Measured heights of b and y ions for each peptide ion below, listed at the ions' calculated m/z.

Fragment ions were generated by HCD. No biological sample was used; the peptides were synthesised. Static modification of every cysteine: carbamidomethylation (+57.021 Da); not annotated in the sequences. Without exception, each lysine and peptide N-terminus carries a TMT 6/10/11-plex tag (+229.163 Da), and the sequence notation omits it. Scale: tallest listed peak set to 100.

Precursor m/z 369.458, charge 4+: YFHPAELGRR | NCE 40
175.119 48 y1
194.624 1 y3++
251.166 16 y4++
315.688 5 y5++
331.220 1 y2
339.184 2 b3++
351.206 21 y6++
388.242 4 y3
393.234 100 b1
399.733 13 y7++
501.326 4 y4
540.302 31 b2
630.368 2 y5
677.361 5 b3
701.405 4 y6

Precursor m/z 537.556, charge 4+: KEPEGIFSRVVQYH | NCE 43
156.077 100 y1
294.218 8 b1++
319.140 7 y2
358.739 16 b2++
407.265 3 b3++
471.787 9 b4++
500.297 24 b5++
501.629 13 b9+++
534.652 4 b10+++
556.839 12 b6++
567.675 4 b11+++
587.428 3 b1
610.361 5 b12+++
630.374 6 b7++
673.890 4 b8++
716.471 2 b2
751.940 1 b9++
999.588 1 b5

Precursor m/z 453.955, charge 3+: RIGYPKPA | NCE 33
187.108 100 y2
193.639 6 b1++
278.692 8 b3++
321.213 8 y4++
360.224 17 b4++
408.750 7 b5++
544.366 18 y3
556.377 2 b3
587.379 43 b6++
641.418 32 y4
719.440 7 b4
804.482 3 y5
816.493 4 b5

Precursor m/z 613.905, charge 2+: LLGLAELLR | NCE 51
175.119 100 y1
288.203 11 y2
343.254 58 b1
401.287 19 y3
456.338 24 b2
513.360 72 b3
530.330 3 y4
601.367 3 y5
626.444 50 b4
697.481 28 b5
714.451 1 y6
771.472 4 y7
826.524 12 b6
884.556 4 y8

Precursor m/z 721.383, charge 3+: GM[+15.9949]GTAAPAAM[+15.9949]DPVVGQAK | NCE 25
376.276 30 y1
447.313 26 y2
464.295 41 y7++
521.808 4 y8++
575.371 19 y3
632.393 100 y4
663.333 15 b5
714.890 15 y12++
731.461 41 y5
734.370 89 b6
830.530 7 y6
902.460 15 b8
927.582 30 y7
973.497 19 b9
1042.609 11 y8
1120.533 19 b10
1235.560 44 b11

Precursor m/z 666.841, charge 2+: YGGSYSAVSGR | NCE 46
175.119 96 y1
232.140 23 y2
319.172 23 y3
393.234 34 b1
413.706 5 y8++
418.241 16 y4
450.255 21 b2
489.278 15 y5
507.276 31 b3
576.310 29 y6
594.308 100 b4
739.373 14 y7
757.372 57 b5
826.405 48 y8
844.404 72 b6
883.427 6 y9
915.441 23 b7
940.448 24 y10
1014.509 2 b8

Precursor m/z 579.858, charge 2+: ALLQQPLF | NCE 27
166.086 2 y1
279.170 5 y2
376.223 43 y3
414.291 6 b2
504.282 2 y4
527.375 15 b3
655.434 24 b4
783.493 100 b5
993.629 2 b7